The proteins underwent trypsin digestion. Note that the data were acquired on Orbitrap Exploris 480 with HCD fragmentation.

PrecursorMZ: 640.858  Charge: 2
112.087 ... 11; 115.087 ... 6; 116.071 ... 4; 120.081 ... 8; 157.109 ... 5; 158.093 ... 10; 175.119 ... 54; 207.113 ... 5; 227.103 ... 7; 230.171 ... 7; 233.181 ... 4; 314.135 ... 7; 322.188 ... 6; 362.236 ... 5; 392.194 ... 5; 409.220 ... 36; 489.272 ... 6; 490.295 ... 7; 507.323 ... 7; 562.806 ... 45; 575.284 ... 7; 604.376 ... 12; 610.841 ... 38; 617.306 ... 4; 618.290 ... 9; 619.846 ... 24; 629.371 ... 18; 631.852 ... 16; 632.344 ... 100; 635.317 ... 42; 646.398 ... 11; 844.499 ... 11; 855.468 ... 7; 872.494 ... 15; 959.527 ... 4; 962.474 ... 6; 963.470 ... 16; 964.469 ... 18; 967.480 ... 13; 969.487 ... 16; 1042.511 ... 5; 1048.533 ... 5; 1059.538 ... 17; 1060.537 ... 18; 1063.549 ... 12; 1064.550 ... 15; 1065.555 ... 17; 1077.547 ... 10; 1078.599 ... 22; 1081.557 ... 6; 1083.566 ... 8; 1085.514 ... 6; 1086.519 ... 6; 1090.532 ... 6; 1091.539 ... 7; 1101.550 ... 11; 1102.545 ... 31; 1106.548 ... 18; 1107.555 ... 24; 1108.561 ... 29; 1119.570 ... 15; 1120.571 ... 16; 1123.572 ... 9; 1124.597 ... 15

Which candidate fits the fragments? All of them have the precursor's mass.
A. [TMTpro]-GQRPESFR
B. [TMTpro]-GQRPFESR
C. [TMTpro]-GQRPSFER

A, namely [TMTpro]-GQRPESFR.

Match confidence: 0.99
Identified fragments: 112.09 [R-17 immonium] | 120.08 [F immonium] | 157.11 [y1-18] | 158.09 [y1-17] | 175.12 [y1] | 314.14 [int. PES] | 322.19 [y2] | 362.24 [b1] | 392.19 [y3-17] | 409.22 [y3] | 490.30 [b2] | 617.31 [y5-18] | 618.29 [y5-17] | 629.37 [b3-17] | 631.85 [precursor-18^2] | 632.34 [precursor-17^2] | 635.32 [y5] | 646.40 [b3] | 844.50 [a5] | 855.47 [b5-17] | 872.49 [b5] | 959.53 [b6]